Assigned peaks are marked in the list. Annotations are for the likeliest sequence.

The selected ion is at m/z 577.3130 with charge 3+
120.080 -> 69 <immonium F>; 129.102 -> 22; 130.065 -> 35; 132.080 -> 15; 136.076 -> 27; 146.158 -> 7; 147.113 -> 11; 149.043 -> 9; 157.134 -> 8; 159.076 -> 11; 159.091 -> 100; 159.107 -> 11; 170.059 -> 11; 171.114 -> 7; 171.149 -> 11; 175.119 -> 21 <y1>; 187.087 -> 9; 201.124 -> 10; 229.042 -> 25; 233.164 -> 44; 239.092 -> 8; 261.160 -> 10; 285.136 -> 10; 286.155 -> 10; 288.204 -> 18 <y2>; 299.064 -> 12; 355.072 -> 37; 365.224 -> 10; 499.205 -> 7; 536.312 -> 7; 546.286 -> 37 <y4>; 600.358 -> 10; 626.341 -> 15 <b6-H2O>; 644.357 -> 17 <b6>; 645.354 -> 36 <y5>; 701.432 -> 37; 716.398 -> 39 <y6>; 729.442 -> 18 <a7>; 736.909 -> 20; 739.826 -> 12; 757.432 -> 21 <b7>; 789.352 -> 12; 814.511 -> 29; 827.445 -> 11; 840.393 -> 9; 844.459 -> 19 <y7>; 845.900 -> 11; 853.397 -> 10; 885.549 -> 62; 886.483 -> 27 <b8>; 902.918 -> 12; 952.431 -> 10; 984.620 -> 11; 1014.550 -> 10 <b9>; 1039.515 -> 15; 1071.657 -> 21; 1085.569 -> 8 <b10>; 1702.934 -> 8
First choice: VFRPGSIEQAVEEIR
Conf.: very high
Calculated monoisotopic mass: 1728.9159 Da
Explained intensity: 31%
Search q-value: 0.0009
Source protein: Tumor protein p63-regulated gene 1-like protein (TPRG1L, Q5T0D9)
Residues: 65-79
Protein's organism: Homo sapiens
Neutral mass: 1728.917 Da
Peptide ends: one end was not made by the enzyme

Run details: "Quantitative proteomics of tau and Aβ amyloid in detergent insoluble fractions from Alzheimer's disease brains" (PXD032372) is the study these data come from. Sample origin: Homo sapiens. Proteolysis: trypsin. Instrument = Orbitrap Eclipse; fragmentation = HCD.